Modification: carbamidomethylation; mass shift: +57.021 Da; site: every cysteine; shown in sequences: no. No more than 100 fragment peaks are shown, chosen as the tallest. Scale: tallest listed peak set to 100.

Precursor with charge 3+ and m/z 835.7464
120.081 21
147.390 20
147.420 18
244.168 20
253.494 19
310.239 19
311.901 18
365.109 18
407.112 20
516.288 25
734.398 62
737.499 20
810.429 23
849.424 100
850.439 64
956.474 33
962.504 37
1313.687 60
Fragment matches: y5 (516.288); y7 (734.398); y8 (849.424); y9 (962.504); a3 (244.168); imm(F) (120.081)
Putative IDs:
1. ALSTEQPQASNSESLLDFAGNLGR (prob. 60%)
2. something unlisted (prob. 40%)

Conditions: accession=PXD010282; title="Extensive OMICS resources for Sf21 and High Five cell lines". The study's record names Spodoptera frugiperda and Trichoplusia ni. Conditions of this sample: strain: High Five; material: cells; extract: tryptic peptides, high pH reversed-phase prefractionated; method: MaxQuant Andromeda peak list, HCD FTMS. Digestion protease: trypsin. Fragments with a clear isotope pattern were recalculated as singly charged ions.